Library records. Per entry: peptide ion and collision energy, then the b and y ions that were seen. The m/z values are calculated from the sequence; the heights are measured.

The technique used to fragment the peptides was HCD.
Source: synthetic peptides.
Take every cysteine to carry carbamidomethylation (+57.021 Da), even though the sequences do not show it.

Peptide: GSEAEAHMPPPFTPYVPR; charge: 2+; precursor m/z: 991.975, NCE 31
145.0608 1 b2
272.1717 3 y2
274.1034 1 b3
345.1405 1 b4
371.2401 1 y3
474.1831 1 b5
537.2925 4 y9++
545.2202 3 b6
585.8190 6 y10++
631.3562 6 y5
682.2791 23 b7
719.8687 1 y12++
732.4039 2 y6
813.3196 23 b8
855.4271 1 y15++
910.3723 1 b9
976.5251 4 y8
1073.5779 10 y9
1170.6306 100 y10
1301.6711 15 y11
1438.7300 5 y12
1509.7671 2 y13
1638.8097 1 y14

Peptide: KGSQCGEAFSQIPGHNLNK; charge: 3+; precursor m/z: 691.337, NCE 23
147.1128 8 y1
390.2116 41 y7++
483.2109 7 b9++
526.7269 8 b10++
590.7562 25 b11++
647.2982 34 b12++
747.3090 5 b7
779.4158 100 y7
818.3461 12 b8
892.4999 9 y8
906.4283 10 b17++
963.4498 9 b18++
965.4146 17 b9
972.4551 16 y18++
1180.5051 27 b11
1293.5892 15 b12

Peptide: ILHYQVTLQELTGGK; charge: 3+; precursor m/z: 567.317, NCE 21
147.1128 1 y1
204.1343 3 y2
227.1754 2 b2
238.1474 1 y5++
261.1557 14 y3
302.6687 2 y6++
328.1818 6 b5++
362.2034 21 y4
366.6980 26 y7++
377.7159 13 b6++
423.2400 28 y8++
428.2398 52 b7++
473.7638 17 y9++
475.2875 30 y5
484.7818 34 b8++
523.2980 3 y10++
527.2977 2 b4
548.8111 28 b9++
587.3273 1 y11++
604.3301 71 y6
613.3324 24 b10++
655.3562 17 b5
668.8590 1 y12++
669.8745 6 b11++
720.3983 6 b12++
732.3887 100 y7
737.3884 3 y13++
748.9090 1 b13++
754.4246 28 b6
777.4197 1 b14++
793.9305 2 y14++
845.4727 38 y8
855.4723 37 b7
946.5204 17 y9
968.5564 12 b8
1045.5887 1 y10
1096.6150 3 b9
1225.6576 3 b10

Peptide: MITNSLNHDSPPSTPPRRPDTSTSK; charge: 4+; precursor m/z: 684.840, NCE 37
147.1128 8 y1
234.1448 7 y2
245.1318 33 b2
335.1925 2 y3
346.1795 6 b3
422.2245 2 y4
523.2722 24 y5
524.2807 7 y9++
541.9531 4 y15+++
621.3335 10 y11++
654.3061 2 b12++
654.9924 15 y18+++
671.8573 3 y12++
693.0068 10 y19+++
715.3734 5 y13++
730.7014 6 y20+++
735.3519 7 y7
759.7121 16 y21+++
763.8997 20 y14++
774.3815 3 b7
797.7264 12 y22+++
801.3887 9 b22+++
812.4261 51 y15++
831.4090 56 y23+++
835.0714 3 b23+++
855.9421 100 y16++
869.1037 9 y24+++
891.4531 6 y8
913.4556 44 y17++
981.9850 35 y18++
1039.0065 28 y19++
1095.5486 8 y20++
1113.4994 3 b10
1139.0646 7 y21++
1196.0861 4 y22++

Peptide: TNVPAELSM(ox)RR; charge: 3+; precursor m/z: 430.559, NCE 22
175.1190 1 y1
216.0979 29 b2
315.1663 6 b3
339.6894 1 y5++
404.2107 1 y6++
439.7293 10 y7++
488.2556 100 y8++
537.7899 36 y9++
594.8113 11 y10++

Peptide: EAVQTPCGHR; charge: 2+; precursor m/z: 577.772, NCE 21
201.0870 26 b2
300.1554 26 b3
428.1982 46 y7++
477.7323 40 y8++
529.2617 27 b5
626.2827 100 y5
727.3304 57 y6
855.3890 57 y7

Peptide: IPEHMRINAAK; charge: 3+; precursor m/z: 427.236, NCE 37
145.0972 4 y3++
147.1128 100 y1
211.1441 5 b2
218.1499 35 y2
289.1870 13 y3
382.6972 16 b6++
402.2314 8 y7++
403.2299 9 y4
470.7609 79 y8++
496.2607 4 b8++
531.7793 3 b9++
535.2822 39 y9++
583.8086 40 y10++
672.4152 18 y6
764.3872 6 b6
803.4556 49 y7
940.5145 44 y8
1069.5571 17 y9

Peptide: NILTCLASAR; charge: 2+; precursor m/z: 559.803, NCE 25
175.1190 2 y1
228.1343 43 b2
246.1561 1 y2
333.1881 7 y3
339.1736 2 y6++
341.2183 15 b3
389.6974 2 y7++
404.2252 9 y4
442.2660 4 b4
446.2395 10 y8++
502.7815 1 y9++
517.3093 7 y5
602.2966 1 b5
677.3399 21 y6
715.3807 1 b6
778.3876 62 y7
786.4178 1 b7
873.4499 5 b8
891.4717 100 y8

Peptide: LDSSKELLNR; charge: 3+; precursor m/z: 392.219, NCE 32
175.1190 15 y1
229.1183 8 b2
289.1619 18 y2
386.7374 21 y6++
402.2459 33 y3
430.2534 14 y7++
473.7694 22 y8++
515.3300 63 y4
531.2773 32 b5
531.2829 32 y9++
644.3726 100 y5
660.3199 4 b6
772.4676 20 y6
859.4996 12 y7

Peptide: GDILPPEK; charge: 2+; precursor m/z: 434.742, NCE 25
147.1128 2 y1
173.0557 5 b2
235.6341 2 y4++
276.1554 1 y2
286.1397 36 b3
292.1761 1 y5++
348.7182 2 y6++
373.2082 8 y3
399.2238 4 b4
470.2609 100 y4
496.2766 1 b5
583.3450 32 y5
696.4291 9 y6
722.3719 1 b7

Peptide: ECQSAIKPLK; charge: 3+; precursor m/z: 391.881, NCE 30
147.1128 53 y1
179.1284 3 y3++
243.1759 4 y4++
260.1969 16 y2
290.0805 3 b2
299.7180 6 y5++
335.2365 15 y6++
357.2496 100 y3
378.7525 23 y7++
485.3446 47 y4
598.4286 15 y5
669.4658 9 y6
756.4978 9 y7

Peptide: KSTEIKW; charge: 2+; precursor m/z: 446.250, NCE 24
159.0946 34 imm. W
205.0972 100 y1
216.1343 9 b2
317.1819 2 b3
333.1921 29 y2
338.6869 1 y5++
344.2054 1 b6++
382.2029 1 y6++
559.3086 30 b5
575.3188 3 y4
676.3665 13 y5
687.4036 53 b6
763.3985 45 y6

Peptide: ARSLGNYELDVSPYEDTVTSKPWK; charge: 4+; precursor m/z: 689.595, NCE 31
147.1128 11 y1
228.1455 5 b2
300.1666 4 b6++
315.1775 6 b3
333.1921 12 y2
381.6983 15 b7++
428.2616 15 b4
430.2449 73 y3
446.2196 9 b8++
484.2453 9 y12+++
485.2831 16 b5
502.7616 4 b9++
513.2560 2 y13+++
558.3398 10 y4
595.8062 6 y10++
599.3260 100 b6
645.3719 16 y5
677.3379 13 y11++
725.8643 92 y12++
746.4196 34 y6
762.3893 61 b7
769.3803 50 y13++
818.9145 5 y14++
845.4880 14 y7
876.4280 11 y15++
891.4319 79 b8
895.4449 3 y23+++
932.9700 5 y16++
946.5356 15 y8
1004.5160 6 b9
1061.5626 18 y9
1119.5430 30 b10
1190.6052 23 y10
1218.6113 2 b11
1305.6433 3 b12
1353.6685 11 y11

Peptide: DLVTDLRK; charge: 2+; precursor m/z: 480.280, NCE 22
147.1128 5 y1
229.1183 75 b2
303.2139 2 y2
316.6899 3 y5++
328.1867 25 b3
366.2242 69 y6++
407.2269 2 b7++
416.2980 19 y3
422.7662 27 y7++
429.2344 5 b4
531.3250 15 y4
544.2613 2 b5
632.3726 100 y5
657.3454 1 b6
731.4410 59 y6
813.4465 6 b7